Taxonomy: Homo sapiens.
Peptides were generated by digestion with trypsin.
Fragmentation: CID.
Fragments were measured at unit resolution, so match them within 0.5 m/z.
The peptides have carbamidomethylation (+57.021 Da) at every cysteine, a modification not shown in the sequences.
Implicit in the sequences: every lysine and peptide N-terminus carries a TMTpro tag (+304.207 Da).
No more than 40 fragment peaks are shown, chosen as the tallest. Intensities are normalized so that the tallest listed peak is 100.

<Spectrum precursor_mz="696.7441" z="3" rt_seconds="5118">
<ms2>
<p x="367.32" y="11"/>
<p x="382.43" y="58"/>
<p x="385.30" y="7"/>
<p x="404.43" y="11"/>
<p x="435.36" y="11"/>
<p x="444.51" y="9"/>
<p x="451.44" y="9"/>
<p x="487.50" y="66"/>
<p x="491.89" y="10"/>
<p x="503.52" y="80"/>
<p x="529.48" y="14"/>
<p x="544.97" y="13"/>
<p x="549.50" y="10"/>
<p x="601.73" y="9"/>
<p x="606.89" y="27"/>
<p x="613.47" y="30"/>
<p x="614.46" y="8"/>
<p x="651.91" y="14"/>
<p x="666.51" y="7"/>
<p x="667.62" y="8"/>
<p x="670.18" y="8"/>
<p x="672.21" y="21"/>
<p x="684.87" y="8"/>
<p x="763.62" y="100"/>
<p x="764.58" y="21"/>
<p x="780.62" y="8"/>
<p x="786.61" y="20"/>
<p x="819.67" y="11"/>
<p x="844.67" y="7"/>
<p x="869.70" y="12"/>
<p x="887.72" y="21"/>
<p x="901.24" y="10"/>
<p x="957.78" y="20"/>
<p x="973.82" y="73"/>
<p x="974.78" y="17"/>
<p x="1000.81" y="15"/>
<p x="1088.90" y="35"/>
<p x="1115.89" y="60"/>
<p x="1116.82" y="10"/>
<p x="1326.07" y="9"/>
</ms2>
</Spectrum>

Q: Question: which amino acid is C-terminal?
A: Arginine, R.

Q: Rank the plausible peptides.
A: {"VVPGETIDPIPHQLLR": "high"}

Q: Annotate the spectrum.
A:
763.62 → y6
503.52 → b2
973.82 → y8
487.50 → y8(2+)
1115.89 → b8
382.43 → y6(2+)
1088.90 → y9
606.89 → b9(2+)
887.72 → b6
764.58 → y6 13C
957.78 → b15(2+)
786.61 → b5
974.78 → y8 13C
1000.81 → b7
529.48 → y4
651.91 → y11(2+)
544.97 → y9(2+)
869.70 → b6-H2O
404.43 → b1
435.36 → y11(3+)
1116.82 → b8 13C
549.50 → b8-H2O(2+)
901.24 → b14(2+)
444.51 → b6(2+)
1326.07 → b10
601.73 → y10(2+)
780.62 → b12(2+)
666.51 → y5
844.67 → b13(2+)